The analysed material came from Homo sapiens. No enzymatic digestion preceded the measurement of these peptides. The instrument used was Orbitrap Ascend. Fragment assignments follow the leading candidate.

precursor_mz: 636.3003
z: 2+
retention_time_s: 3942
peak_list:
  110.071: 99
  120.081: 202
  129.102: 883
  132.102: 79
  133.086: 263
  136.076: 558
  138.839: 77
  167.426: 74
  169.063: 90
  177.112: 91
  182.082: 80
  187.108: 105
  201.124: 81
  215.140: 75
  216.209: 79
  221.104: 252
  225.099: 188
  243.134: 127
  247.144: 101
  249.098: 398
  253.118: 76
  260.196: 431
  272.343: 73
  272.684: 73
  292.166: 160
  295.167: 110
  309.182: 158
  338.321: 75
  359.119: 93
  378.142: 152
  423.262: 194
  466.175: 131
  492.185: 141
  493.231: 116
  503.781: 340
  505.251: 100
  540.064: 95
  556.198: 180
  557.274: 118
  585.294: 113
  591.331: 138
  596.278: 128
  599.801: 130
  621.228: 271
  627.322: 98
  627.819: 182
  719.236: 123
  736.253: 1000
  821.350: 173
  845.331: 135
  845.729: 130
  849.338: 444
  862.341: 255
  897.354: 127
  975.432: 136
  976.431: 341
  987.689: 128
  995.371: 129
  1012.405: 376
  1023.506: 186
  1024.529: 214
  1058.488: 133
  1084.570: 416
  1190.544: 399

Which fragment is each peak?
y1 +L: 132.102
y2 +K: 260.196
y3 +Y: 423.262
y8: 1023.506
b2 +(pyro)-QH: 249.098
b3 +E: 378.142
b4 +N: 492.185
b5 +E: 621.228
b6 +D: 736.253
b7 +I: 849.338
b8 +Y: 1012.405
b6-NH3: 719.236
b8-NH3: 995.371
a2: 221.104
a7: 821.350
internal NED: 359.119
Imm-H: 110.071
Imm-Y: 136.076

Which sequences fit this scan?
(pyro)-QHENEDIYKL (99%)

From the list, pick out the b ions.
b2, b3, b4, b5, b6, b7 and b8.